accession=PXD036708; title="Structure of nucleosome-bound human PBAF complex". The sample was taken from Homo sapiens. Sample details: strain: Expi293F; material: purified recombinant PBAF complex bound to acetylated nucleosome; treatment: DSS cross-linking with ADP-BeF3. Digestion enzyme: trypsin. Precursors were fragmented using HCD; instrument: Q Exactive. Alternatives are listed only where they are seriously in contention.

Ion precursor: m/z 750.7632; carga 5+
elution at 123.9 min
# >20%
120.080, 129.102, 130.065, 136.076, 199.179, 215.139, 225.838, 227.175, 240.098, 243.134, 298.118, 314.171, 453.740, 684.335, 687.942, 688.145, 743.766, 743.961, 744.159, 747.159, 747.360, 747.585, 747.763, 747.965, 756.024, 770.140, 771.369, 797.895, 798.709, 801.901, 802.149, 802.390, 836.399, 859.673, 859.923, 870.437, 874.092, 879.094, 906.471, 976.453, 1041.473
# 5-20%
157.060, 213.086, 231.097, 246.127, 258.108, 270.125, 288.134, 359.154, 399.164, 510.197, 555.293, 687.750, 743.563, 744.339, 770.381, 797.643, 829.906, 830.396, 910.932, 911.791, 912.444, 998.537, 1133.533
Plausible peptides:
#1 EWTEQETLLLLEALEMYKDDWN[Deamidated]KVSEHVGSR (prob. 80%)
Neutral mass: 3748.780 Da
Peak labels:
y(5)	555.293
y(6)	684.335
y(7)	771.369
y(8)	870.437
y(9)	998.537
y(15)++	910.932
y(16)++	976.453
y(20)+++	798.709
y(21)+++	836.399
y(22)+++	874.092
y(23)+++	911.791
b(2)-H2O	298.118
b(3)-H2O	399.164
a(2)	288.134
prec-H2O^5	747.159
prec-NH3^5	747.360
LEA internal	314.171
TEQ internal	359.154
Imm-Y	136.076